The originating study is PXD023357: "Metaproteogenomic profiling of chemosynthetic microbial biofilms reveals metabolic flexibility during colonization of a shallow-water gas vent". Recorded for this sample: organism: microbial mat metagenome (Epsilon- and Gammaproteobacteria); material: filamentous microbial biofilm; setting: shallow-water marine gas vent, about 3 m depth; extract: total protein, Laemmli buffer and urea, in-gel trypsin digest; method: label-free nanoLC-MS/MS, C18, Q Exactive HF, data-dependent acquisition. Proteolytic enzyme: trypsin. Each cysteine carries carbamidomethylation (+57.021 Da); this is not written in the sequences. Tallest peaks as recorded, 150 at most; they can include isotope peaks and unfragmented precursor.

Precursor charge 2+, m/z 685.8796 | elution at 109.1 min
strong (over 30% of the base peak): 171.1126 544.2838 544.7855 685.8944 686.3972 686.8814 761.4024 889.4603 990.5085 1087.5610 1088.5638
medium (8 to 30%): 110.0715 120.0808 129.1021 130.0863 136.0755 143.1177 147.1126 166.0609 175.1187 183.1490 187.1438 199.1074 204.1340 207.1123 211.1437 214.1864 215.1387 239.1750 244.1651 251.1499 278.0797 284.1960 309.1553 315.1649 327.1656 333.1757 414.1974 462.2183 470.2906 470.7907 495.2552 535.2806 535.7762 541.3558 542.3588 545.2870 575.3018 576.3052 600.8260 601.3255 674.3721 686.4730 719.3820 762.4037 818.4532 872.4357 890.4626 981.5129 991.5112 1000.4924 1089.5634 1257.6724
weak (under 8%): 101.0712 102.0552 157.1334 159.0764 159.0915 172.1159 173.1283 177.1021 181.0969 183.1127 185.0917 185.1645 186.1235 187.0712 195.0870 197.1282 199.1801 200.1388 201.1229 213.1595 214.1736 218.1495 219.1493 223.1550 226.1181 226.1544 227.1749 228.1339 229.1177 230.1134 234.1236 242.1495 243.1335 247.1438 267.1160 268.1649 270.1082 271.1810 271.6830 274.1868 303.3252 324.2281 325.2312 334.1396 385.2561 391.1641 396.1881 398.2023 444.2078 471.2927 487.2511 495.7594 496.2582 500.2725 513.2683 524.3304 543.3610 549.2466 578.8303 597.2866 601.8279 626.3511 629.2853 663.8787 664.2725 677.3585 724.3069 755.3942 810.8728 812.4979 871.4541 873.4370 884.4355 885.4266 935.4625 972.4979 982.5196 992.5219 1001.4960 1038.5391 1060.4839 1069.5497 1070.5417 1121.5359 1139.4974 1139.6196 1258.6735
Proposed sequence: IGLPTQSVIEEGK (prob. 0.99)
Modified residues: none
Elemental formula: C60H103N15O21
Error: -0.5 ppm
Cleavages seen: 12 of 12
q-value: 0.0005
Labelled peaks: 101.0712 = immonium Q | 102.0552 = immonium E | 129.1021 = y_1-H2O | 130.0863 = y_1-NH3 | 143.1177 = a_2 | 147.1126 = y_1 | 159.0764 = int. EG-CO | 171.1126 = b_2 | 172.1159 = b_2 isotope | 181.0969 = int. PT-H2O | 183.1490 = int. LP-CO | 185.1645 = int. VI-CO | 186.1235 = y_2-H2O | 187.0712 = int. EG | 199.1074 = int. PT | 204.1340 = y_2 | 211.1437 = int. LP | 213.1595 = int. VI | 215.1387 = int. IE-CO | 230.1134 = int. TQ | 243.1335 = int. IE | 268.1649 = int. GLP | 284.1960 = b_3 | 309.1553 = int. PTQ-H2O | 315.1649 = y_3-H2O | 327.1656 = int. PTQ | 333.1757 = y_3 | 414.1974 = int. PTQS | 444.2078 = y_4-H2O | 462.2183 = y_4 | 513.2683 = int. PTQSV | 535.2806 = y_10-H2O²⁺ | 535.7762 = y_10-NH3²⁺ | 544.2838 = y_10²⁺ | 544.7855 = y_10²⁺ isotope | 545.2870 = y_10²⁺ 2nd isotope | 575.3018 = y_5 | 576.3052 = y_5 isotope | 600.8260 = y_11²⁺ | 601.3255 = y_11²⁺ isotope | 601.8279 = y_11²⁺ 2nd isotope | 626.3511 = int. PTQSVI | 674.3721 = y_6 | 677.3585 = p-NH3²⁺ | 761.4024 = y_7 | 762.4037 = y_7 isotope | 871.4541 = y_8-H2O | 872.4357 = y_8-NH3 | 873.4370 = y_8-NH3 isotope | 889.4603 = y_8 | 890.4626 = y_8 isotope | 972.4979 = y_9-H2O | 990.5085 = y_9 | 991.5112 = y_9 isotope | 992.5219 = y_9 2nd isotope | 1069.5497 = y_10-H2O | 1087.5610 = y_10 | 1088.5638 = y_10 isotope | 1089.5634 = y_10 2nd isotope | 1257.6724 = y_12 | 1258.6735 = y_12 isotope